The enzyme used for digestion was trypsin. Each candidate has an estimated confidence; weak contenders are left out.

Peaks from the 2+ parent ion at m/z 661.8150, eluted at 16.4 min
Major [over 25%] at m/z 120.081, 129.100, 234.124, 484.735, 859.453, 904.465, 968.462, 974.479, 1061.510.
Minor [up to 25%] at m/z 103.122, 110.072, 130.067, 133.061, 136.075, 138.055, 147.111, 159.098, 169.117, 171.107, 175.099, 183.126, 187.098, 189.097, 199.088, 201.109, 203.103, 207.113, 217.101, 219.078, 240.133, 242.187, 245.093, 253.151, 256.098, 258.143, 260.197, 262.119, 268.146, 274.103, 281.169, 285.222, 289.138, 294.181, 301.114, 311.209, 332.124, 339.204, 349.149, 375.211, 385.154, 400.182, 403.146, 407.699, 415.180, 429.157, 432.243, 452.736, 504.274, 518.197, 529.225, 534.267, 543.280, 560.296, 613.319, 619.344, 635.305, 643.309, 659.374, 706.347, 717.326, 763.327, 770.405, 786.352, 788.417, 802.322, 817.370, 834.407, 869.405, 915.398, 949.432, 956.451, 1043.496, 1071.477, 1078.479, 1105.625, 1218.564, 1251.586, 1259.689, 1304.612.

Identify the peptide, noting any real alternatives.
NFSDAEVQGDIK (confidence 99%)

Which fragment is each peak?
147.11 [y1], 260.20 [y2], 432.24 [y4], 659.37 [y6], 788.42 [y7], 859.45 [y8], 974.48 [y9], 1061.51 [y10], 262.12 [b2], 349.15 [b3], 763.33 [b7], 242.19 [y2-H2O], 543.28 [y5-NH3], 770.41 [y7-H2O], 1043.50 [y10-H2O], 245.09 [b2-NH3], 332.12 [b3-NH3], 234.12 [a2], 274.10 [int SDA], 301.11 [int QGD], 400.18 [int VQGD], 403.15 [int SDAE], 415.18 [int DAEV], 120.08 [F immonium]

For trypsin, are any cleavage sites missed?
There are none.

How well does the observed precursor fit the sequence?
The error is +0.3 ppm relative to the theoretical m/z of 661.8148.